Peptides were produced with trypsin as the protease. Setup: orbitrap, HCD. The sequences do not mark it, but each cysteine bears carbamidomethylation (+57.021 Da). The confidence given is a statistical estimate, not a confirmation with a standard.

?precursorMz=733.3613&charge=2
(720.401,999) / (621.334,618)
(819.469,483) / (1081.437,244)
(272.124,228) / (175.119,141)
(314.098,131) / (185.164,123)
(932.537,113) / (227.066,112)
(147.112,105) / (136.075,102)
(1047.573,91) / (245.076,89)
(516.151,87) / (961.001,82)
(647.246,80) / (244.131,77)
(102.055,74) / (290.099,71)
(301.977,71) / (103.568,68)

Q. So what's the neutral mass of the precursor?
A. The value is 1464.708 Da, the product of (m/z − 1.00728) and 2.

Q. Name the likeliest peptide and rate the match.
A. EDSSDLVVSPYVR, 0.99

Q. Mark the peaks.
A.
  720.401 y6+
  621.334 y5+
  819.469 y7+
  175.119 y1+
  314.098 b3-H2O+
  227.066 b2-H2O+
  136.075 imm. Y
  1047.573 y9+
  245.076 b2+
  516.151 b5-H2O+
  647.246 b6+
  102.055 a1+
  290.099 internal DSS

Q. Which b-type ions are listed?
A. b2 and b6.

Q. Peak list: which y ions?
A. y1, y5, y6, y7 and y9.

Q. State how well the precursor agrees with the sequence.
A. m/z (calc) = 733.3621; error = -1.1 ppm.